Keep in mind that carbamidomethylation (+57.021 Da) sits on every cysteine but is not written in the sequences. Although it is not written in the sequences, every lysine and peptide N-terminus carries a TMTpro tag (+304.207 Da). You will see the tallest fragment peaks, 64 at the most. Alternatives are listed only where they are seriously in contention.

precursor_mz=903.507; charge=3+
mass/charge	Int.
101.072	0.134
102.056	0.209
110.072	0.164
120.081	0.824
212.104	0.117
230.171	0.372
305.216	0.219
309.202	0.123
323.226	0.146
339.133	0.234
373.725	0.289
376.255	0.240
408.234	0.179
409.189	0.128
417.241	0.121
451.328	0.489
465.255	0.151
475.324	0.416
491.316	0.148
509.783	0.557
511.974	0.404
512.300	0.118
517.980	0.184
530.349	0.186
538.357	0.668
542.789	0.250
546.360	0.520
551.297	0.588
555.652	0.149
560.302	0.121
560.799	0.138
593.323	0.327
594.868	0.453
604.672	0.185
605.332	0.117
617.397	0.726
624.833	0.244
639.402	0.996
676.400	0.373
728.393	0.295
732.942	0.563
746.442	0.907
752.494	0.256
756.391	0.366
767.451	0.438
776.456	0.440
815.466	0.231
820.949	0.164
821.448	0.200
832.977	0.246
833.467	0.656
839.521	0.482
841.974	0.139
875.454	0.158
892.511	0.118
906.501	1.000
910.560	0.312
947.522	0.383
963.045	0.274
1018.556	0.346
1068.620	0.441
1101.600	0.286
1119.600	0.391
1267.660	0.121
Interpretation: AVAAESNATFFNISAASLTSK
Confidence: highly likely, 90%
Modified residues: only the fixed ones | Chemical formula: C108[13C]14H196N26[15N]4O38 | Calculated mass: 2707.4678 Da | Taxon: Mus musculus | Observed mass: 2707.499 Da | Stretches of unproven order: F10-I13, S14-A15
Marked peaks: 102.06 [immonium E]; 120.08 [immonium F]; 305.22 [cleaved tag]; 376.26 [b1]; 409.19 [internal FFN]; 451.33 [y1]; 475.32 [b2]; 538.36 [y2]; 546.36 [b3]; 617.40 [b4]; 639.40 [y3]; 746.44 [b5]; 752.49 [y4]; 815.47 [b6-H2O]; 833.47 [b6]; 839.52 [y5]; 910.56 [y6]; 947.52 [b7]; 1018.56 [b8]; 1068.62 [y8]; 1101.60 [b9-H2O]; 1119.60 [b9]

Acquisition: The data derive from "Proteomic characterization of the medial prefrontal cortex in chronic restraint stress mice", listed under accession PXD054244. The origin of the sample is Mus musculus. Conditions of this sample: material: medial prefrontal cortex. Digested with trypsin. Acquisition was done on Orbitrap Fusion Lumos.